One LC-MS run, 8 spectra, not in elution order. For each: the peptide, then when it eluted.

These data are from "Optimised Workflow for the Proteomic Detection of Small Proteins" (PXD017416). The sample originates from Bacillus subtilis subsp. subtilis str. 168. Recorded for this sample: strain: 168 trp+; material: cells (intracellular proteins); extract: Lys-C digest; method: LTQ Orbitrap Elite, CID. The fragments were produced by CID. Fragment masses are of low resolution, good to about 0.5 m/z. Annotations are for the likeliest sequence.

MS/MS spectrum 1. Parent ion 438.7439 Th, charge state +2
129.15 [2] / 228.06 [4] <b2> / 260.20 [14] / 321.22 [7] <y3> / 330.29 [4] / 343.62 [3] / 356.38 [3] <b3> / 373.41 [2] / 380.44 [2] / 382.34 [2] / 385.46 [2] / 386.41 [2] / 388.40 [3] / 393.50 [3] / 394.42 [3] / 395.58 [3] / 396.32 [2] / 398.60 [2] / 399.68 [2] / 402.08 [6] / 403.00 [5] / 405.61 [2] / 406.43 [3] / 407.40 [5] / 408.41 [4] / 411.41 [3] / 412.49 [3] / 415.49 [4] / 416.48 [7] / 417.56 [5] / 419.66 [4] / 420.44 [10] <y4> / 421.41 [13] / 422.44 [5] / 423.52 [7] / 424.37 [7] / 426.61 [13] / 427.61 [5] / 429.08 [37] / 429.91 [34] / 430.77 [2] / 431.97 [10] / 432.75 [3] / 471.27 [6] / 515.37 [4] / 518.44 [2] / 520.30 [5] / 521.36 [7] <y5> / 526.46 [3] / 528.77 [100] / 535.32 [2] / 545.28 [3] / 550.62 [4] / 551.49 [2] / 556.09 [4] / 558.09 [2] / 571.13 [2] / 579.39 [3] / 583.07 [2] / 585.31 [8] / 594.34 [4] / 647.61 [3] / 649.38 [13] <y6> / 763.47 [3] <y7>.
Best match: LNQTVSSK [0.95]
Recorded at 8.8 min

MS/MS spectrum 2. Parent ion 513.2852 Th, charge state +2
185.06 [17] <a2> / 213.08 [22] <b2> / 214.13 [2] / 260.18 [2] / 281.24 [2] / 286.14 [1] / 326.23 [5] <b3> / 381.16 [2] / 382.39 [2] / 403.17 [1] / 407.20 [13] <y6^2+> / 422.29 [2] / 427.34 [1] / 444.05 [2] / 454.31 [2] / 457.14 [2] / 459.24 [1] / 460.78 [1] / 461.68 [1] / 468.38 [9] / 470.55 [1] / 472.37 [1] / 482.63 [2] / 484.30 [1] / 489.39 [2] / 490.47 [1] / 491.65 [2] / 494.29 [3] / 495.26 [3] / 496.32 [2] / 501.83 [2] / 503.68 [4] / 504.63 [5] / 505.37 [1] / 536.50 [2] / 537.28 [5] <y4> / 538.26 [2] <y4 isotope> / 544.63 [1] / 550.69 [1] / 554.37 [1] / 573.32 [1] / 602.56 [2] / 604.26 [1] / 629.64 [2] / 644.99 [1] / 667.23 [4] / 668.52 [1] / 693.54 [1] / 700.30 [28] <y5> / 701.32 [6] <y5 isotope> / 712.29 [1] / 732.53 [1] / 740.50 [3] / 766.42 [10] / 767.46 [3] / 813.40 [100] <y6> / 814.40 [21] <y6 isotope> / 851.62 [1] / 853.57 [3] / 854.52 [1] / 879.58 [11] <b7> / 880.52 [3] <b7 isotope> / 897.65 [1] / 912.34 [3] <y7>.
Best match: LVIYDQFK [0.99]
Recorded at 35.1 min

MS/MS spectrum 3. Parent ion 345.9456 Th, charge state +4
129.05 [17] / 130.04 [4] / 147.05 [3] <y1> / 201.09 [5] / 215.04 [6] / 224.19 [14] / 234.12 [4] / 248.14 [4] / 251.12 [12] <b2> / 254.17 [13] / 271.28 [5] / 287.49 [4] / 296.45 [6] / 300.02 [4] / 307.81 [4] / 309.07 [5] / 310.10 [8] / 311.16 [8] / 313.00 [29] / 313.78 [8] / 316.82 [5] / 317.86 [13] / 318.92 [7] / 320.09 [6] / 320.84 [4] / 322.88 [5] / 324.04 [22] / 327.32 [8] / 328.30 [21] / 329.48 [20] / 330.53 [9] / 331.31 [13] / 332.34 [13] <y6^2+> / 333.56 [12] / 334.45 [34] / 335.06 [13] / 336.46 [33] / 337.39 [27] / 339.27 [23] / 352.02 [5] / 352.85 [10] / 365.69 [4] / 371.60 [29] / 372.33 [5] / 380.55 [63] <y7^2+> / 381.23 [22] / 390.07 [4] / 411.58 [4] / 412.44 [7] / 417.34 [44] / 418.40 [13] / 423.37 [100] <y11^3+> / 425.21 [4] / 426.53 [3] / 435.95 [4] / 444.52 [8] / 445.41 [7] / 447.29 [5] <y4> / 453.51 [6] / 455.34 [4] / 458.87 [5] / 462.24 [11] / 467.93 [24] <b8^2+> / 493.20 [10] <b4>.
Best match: LHELKPSEGSRK [0.98]
Recorded at 7.4 min

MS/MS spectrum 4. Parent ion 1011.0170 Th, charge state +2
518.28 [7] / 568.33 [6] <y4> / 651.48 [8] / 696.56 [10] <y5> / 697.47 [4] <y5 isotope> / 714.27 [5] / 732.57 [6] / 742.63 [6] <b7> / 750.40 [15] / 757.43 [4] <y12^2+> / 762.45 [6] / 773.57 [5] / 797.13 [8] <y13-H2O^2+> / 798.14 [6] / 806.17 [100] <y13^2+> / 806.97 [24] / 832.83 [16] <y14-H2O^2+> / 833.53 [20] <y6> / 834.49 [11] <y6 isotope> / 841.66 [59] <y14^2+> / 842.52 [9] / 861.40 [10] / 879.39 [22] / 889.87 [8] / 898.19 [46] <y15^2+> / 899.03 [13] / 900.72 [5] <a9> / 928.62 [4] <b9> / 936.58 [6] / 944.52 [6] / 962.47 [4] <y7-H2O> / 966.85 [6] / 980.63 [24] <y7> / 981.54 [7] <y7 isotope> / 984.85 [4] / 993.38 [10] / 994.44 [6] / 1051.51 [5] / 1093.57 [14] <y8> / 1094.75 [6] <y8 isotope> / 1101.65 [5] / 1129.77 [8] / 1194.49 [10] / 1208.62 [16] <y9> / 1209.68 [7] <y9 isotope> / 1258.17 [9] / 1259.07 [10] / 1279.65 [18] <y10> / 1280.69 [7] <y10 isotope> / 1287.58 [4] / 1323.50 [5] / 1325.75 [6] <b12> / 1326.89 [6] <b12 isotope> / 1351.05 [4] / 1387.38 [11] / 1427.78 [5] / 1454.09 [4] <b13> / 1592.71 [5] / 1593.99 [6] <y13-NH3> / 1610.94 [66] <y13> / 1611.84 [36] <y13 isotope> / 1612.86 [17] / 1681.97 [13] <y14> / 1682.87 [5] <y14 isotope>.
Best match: IIIAPSFADIFHQNC[Carbamidomethyl]FK [0.99]
Recorded at 51.4 min

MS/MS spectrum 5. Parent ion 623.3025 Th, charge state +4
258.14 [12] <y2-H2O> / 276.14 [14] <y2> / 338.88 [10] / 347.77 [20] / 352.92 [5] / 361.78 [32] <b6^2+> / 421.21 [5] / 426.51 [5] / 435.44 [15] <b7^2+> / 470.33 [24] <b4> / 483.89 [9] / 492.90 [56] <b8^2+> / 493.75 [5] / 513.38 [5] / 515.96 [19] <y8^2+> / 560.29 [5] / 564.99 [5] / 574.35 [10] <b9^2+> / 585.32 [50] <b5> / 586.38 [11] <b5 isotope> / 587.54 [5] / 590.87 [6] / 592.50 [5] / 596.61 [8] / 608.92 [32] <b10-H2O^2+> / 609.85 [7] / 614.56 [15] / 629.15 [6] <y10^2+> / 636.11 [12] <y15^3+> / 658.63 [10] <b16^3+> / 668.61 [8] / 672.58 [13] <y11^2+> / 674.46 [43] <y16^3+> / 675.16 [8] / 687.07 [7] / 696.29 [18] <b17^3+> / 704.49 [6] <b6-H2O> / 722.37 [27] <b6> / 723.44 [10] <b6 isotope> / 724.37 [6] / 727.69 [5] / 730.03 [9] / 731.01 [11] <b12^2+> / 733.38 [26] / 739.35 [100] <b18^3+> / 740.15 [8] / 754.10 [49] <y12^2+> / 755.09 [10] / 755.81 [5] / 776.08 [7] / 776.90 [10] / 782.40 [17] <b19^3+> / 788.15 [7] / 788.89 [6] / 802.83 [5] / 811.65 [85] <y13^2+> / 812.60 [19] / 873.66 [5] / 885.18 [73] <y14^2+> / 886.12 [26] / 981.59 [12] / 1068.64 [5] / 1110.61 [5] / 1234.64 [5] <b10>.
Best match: RAIEDHFDYSPELERNLEEK [0.99]
Recorded at 31.5 min

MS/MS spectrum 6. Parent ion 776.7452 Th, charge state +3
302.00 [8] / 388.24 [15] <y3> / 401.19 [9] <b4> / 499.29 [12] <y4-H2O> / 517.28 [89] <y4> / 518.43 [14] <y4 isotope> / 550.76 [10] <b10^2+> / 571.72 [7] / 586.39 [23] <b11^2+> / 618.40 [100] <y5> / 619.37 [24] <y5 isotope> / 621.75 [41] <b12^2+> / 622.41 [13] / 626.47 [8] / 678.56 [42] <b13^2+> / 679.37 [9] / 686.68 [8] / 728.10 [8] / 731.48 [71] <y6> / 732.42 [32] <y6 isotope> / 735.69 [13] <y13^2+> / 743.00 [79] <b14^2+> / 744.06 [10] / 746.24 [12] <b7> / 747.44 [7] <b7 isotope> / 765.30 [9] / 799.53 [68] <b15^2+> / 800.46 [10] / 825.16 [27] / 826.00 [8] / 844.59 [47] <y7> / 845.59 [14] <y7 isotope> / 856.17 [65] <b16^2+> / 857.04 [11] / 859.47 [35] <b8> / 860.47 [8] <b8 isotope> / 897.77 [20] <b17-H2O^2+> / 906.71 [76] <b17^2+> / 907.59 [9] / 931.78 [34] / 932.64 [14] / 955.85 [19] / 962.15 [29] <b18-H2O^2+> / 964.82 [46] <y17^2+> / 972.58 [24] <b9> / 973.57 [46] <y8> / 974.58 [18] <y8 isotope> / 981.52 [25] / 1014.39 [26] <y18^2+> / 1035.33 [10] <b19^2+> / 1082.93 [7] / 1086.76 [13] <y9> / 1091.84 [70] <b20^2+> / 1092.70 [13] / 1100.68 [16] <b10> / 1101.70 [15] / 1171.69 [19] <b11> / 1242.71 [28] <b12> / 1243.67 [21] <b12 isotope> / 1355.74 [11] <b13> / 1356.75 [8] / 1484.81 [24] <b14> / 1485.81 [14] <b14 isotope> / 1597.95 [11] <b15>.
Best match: DGEVTDEILQAALEIITEQLK [0.99]
Recorded at 83.8 min

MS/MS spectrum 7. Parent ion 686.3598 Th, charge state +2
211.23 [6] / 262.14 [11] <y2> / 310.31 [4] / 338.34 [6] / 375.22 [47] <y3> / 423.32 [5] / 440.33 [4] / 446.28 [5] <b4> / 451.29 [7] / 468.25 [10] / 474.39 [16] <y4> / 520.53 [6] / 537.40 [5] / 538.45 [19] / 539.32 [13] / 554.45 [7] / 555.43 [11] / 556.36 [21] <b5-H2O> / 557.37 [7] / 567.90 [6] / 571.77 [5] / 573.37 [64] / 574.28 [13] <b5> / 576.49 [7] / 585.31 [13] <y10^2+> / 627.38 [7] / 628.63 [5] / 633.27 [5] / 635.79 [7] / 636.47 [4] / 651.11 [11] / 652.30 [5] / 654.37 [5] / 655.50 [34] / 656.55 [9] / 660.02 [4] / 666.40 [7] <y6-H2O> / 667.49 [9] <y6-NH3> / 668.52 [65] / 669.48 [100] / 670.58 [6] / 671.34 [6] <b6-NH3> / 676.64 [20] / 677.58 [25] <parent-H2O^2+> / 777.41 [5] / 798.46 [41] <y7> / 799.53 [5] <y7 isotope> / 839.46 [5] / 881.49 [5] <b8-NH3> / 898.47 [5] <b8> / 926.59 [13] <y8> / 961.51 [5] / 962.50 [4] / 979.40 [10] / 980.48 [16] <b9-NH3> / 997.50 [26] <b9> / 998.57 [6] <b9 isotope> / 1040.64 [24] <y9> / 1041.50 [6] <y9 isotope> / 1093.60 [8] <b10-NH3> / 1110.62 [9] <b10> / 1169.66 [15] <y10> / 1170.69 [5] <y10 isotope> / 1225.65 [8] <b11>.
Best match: TTENQNPLVLDK [0.99]
Recorded at 26.1 min

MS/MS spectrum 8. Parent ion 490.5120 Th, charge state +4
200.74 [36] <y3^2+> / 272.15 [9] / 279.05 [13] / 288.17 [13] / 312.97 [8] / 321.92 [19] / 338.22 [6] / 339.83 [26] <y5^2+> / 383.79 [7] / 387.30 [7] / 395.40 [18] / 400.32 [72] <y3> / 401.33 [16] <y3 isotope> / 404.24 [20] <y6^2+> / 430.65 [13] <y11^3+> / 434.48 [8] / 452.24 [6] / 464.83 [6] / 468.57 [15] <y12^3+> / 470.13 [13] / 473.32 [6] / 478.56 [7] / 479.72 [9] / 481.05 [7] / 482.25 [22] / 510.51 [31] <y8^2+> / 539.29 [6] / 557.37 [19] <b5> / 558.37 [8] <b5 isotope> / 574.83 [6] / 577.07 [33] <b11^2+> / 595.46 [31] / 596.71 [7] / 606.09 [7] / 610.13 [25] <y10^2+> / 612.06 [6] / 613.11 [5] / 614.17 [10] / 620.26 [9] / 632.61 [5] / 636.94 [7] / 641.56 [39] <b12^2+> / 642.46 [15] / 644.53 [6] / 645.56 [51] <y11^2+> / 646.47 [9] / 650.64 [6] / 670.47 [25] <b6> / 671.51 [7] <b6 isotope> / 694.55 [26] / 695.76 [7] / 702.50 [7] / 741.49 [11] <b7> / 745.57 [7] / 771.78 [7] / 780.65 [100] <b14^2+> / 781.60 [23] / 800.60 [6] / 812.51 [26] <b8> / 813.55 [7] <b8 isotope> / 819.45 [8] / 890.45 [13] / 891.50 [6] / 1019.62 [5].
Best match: AVRETLAAKPDEYDPRK [0.99]
Recorded at 18.3 min